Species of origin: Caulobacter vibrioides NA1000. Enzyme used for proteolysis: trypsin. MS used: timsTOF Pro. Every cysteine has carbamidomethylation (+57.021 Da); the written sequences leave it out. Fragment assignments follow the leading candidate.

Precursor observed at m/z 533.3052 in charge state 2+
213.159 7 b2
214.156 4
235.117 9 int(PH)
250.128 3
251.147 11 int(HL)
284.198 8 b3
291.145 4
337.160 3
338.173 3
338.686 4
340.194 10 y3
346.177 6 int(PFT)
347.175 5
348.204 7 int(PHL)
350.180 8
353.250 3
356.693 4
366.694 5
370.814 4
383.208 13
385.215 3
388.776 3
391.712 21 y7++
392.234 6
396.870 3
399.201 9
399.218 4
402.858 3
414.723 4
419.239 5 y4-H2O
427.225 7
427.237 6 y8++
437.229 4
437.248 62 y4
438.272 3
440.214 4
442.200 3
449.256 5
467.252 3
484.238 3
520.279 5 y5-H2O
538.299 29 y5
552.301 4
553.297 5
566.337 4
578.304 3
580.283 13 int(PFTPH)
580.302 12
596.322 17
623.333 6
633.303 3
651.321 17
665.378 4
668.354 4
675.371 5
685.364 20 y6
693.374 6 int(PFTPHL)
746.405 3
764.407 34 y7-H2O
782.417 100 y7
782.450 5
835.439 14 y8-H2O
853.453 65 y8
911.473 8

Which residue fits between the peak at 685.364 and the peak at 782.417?
Gap: 97.053 | Match: proline (P) | Residue mass: 97.053

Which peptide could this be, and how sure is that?
LVAPFTPHLA
Confidence: near certain